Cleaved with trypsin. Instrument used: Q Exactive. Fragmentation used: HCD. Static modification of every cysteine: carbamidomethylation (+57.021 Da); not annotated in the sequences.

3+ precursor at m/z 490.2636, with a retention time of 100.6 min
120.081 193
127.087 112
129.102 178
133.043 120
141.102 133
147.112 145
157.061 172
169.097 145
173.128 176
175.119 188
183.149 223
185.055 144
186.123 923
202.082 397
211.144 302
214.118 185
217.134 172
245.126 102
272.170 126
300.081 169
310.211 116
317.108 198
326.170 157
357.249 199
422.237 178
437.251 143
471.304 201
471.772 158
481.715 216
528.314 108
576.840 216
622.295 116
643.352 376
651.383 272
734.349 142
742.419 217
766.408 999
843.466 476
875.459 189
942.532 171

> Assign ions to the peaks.
| m/z | ion |
|---|---|
| 175.119 | y1 +R |
| 272.170 | y2 +P |
| 471.304 | y4 +AK |
| 643.352 | y6 +GD |
| 742.419 | y7 +V |
| 843.466 | y8 +T |
| 422.237 | y8++ |
| 942.532 | y9 +V |
| 471.772 | y9++ |
| 528.314 | y10++ +L |
| 576.840 | y11++ +P |
| 202.082 | b2 +SN |
| 317.108 | b3 +D |
| 185.055 | b2-NH3 |
| 300.081 | b3-NH3 |
| 310.211 | int(PLV) |
| 326.170 | int(DPL) |

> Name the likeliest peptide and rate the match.
SNDPLVTVGDAKPR, very strong, 99%

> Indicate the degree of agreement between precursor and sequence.
The expected m/z is 490.2633, making the error +0.6 ppm.

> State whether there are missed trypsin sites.
There are none.

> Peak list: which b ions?
b2 and b3.